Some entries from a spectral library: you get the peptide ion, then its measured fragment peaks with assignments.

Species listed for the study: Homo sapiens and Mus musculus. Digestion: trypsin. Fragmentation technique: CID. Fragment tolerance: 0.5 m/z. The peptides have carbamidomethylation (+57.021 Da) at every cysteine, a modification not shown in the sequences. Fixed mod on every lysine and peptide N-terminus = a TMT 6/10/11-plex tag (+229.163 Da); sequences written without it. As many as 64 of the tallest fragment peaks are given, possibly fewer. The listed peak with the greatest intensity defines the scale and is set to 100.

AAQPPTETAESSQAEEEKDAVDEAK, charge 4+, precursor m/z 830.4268
376.2=15 y1
447.1=10 y2
448.0=2 y2 13C
473.2=10
500.3=18 b3
540.1=5
548.9=2
576.2=9 y3
577.4=5
610.3=3
613.2=4
656.8=7
667.4=4
673.3=3 y4-H2O
690.2=3
691.3=54 y4
692.4=16 y4 13C
746.2=3
748.4=3
781.9=18
790.6=8 y5
798.5=4
800.0=22 b14++
800.9=10
802.3=2
813.0=4
814.0=5
814.8=4
820.2=10
821.4=10
838.0=9
844.1=71
860.5=4
861.5=9 y6
864.6=4 b15++
865.6=3
870.9=8
875.9=3
877.0=100
878.1=10
887.6=3
896.5=7
897.2=3
915.5=5
924.8=2
931.4=2
958.2=9
960.4=3 y13++
975.6=3
976.3=5 y7
981.9=35
993.3=3
993.9=3
1004.4=4
1048.0=2
1172.2=10 b18++
1187.3=5
1188.2=3
1225.5=4 b10
1228.5=3
1229.6=4 b19++
1230.4=4
1265.0=7
1314.6=8 b21++
Estimated confidence: 99%